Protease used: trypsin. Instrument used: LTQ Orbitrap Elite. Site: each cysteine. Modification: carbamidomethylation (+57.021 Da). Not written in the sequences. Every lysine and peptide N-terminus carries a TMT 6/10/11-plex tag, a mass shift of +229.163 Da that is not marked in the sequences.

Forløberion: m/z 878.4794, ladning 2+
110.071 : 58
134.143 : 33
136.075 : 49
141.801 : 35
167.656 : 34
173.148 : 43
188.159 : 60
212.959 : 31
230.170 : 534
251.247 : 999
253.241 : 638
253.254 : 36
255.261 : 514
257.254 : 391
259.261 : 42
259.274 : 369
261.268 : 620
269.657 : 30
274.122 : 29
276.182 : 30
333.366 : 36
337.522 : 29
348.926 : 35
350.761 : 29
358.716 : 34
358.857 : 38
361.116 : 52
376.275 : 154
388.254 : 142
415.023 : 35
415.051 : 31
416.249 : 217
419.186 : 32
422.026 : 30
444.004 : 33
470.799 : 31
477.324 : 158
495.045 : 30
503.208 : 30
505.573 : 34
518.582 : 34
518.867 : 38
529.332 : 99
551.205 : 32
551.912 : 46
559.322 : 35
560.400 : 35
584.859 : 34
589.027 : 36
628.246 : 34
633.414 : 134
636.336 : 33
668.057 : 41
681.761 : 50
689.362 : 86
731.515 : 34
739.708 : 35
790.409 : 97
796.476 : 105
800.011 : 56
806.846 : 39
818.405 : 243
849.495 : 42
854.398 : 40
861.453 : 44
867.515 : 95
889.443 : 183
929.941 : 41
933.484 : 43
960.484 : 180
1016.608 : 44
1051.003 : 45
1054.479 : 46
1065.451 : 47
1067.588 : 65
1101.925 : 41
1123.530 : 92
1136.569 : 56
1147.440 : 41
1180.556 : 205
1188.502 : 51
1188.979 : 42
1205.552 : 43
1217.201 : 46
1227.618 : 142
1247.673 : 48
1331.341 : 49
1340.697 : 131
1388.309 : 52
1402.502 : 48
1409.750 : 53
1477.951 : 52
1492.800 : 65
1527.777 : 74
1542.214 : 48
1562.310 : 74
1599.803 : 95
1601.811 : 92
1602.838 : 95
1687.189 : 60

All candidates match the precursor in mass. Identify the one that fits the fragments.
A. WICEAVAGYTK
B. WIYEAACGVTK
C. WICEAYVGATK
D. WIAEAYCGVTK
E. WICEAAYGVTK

WICEAAYGVTK, option E. The number of matched b and y ions is 11 for A, 9 for B, 11 for C, 9 for D and 16 for E.

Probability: 0.99
Annotation:
ion	m/z
imm. Y	136.075
tag ion	230.170
int(CEA)	361.116
y1	376.275
a1	388.254
b1	416.249
y2	477.324
b2	529.332
y4	633.414
b3	689.362
a4	790.409
y5	796.476
b4	818.405
y6-18	849.495
a5	861.453
y6	867.515
b5	889.443
b6	960.484
y8	1067.588
b7	1123.530
b8	1180.556
y9	1227.618
y10	1340.697